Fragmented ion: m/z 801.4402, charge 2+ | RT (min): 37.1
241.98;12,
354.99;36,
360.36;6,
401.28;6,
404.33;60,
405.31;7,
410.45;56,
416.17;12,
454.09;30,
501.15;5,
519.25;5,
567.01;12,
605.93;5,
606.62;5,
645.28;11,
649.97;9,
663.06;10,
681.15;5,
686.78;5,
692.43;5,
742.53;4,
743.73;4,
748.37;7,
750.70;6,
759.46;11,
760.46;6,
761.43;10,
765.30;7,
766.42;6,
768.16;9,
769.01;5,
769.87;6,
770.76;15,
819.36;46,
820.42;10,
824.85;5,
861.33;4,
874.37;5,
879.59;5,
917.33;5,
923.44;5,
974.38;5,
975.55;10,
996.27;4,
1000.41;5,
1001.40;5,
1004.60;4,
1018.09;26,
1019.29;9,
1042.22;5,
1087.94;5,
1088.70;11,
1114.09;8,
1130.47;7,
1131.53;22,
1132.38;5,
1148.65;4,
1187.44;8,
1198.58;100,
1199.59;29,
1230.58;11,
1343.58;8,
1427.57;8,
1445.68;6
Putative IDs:
  [Carbamidomethyl]-IALVITDGRSDTQR (likely)
Measured neutral mass: 1600.866 Da
Marked peaks: b2 241.98 | b3 354.99 | y3 404.33 | y3 M+1 405.31 | y7²⁺ 410.45 | b4 454.09 | y4-H2O 501.15 | y4 519.25 | b5 567.01 | b7-H2O 765.30 | y7 819.36 | y7 M+1 820.42 | y8-NH3 917.33 | b9 996.27 | y10-H2O 1130.47 | y10-NH3 1131.53 | y10-NH3 M+1 1132.38 | b11 1198.58 | b11 M+1 1199.59 | y11-NH3 1230.58 | y12-NH3 1343.58 | b13 1427.57

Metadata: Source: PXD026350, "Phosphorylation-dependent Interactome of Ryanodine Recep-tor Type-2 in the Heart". Sample species: Mus musculus. Recorded for this sample: material: heart ventricle lysate. Digestion was done with trypsin. Instrument and fragmentation method: LTQ Orbitrap Discovery, CID. The fragment scans are low resolution (about ±0.5 m/z).